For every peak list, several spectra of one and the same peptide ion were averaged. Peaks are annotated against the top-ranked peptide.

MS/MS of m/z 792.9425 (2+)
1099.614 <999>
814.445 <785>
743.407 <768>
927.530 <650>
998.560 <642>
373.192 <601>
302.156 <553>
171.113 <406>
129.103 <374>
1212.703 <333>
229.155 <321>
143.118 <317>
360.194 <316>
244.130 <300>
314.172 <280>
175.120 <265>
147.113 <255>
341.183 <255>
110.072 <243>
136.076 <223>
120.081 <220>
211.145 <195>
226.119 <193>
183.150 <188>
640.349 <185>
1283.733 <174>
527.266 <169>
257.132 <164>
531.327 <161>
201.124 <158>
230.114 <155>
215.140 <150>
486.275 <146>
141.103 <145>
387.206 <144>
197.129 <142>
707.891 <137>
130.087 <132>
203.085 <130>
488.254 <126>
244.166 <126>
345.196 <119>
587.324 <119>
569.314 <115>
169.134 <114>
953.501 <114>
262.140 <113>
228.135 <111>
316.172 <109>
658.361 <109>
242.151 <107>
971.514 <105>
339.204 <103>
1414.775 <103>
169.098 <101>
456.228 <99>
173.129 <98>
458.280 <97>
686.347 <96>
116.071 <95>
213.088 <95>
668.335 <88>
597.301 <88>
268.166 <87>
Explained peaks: 1099.614 is y10; 814.445 is y7; 743.407 is y6; 927.530 is y8; 998.560 is y9; 373.192 is b4; 302.156 is b3; 171.113 is b2; 129.103 is y1-H2O; 1212.703 is y11; 143.118 is a2; 244.130 is y2-H2O; 147.113 is y1; 640.349 is b7-H2O; 1283.733 is y12; 531.327 is y4; 215.140 is internal LT; 486.275 is b5; 141.103 is internal AP-CO; 197.129 is internal LT-H2O; 707.891 is y13++; 130.087 is y1-NH3; 203.085 is internal MA; 345.196 is a4; 587.324 is b6; 569.314 is b6-H2O; 262.140 is y2; 316.172 is internal MAL; 658.361 is b7; 1414.775 is y13; 169.098 is internal AP; 458.280 is a5; 213.088 is internal PD; 597.301 is internal PDRID
Candidate peptides:
1. AVMALTALAPDRIDK, high, 99%
Modified residues: none
Chemical formula: C69H121N19O21S
Matched intensity: 66%
Backbone bonds with an ion: 11 of 14

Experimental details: The sample analysed here came from Escherichia coli. Fragmentation = HCD.